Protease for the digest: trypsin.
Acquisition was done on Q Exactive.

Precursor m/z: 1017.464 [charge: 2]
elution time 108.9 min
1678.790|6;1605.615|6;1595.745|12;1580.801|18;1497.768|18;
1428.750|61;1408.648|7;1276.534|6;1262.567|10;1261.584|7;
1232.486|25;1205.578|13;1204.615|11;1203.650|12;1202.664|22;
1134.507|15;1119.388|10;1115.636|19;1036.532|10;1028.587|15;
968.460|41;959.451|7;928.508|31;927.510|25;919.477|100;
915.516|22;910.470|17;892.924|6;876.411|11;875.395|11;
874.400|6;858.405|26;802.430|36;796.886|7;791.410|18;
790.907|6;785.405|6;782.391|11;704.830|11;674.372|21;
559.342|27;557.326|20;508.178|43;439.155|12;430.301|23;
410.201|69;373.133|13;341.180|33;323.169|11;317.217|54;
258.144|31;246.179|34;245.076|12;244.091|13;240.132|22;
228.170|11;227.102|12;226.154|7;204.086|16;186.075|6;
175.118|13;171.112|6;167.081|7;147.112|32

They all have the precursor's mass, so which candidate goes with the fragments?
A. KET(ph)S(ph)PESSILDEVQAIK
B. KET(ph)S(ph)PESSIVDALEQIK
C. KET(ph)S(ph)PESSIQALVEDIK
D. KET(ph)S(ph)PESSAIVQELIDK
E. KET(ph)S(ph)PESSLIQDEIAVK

(E)

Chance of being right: 90%
Assignments: 147.112: y1 | 171.112: internal-AV | 227.102: internal-PE | 228.170: y2-H2O | 240.132: b2-H2O | 244.091: internal-QD | 245.076: internal-DE | 246.179: y2 | 258.144: b2 | 317.217: y3 | 341.180: b3-H3PO4 | 373.133: internal-QDE | 430.301: y4 | 439.155: b3 | 508.178: b4-H3PO4 | 559.342: y5 | 674.372: y6 | 785.405: y7-NH3 | 802.430: y7 | 915.516: y8 | 968.460: p-H3PO4(2+) | 1028.587: y9 | 1115.636: y10 | 1119.388: b9 | 1134.507: b10-H3PO4 | 1202.664: y11 | 1232.486: b10 | 1262.567: b11-H3PO4 | 1428.750: y13 | 1497.768: y14-H3PO4 | 1595.745: y14 | 1678.790: y15-H3PO4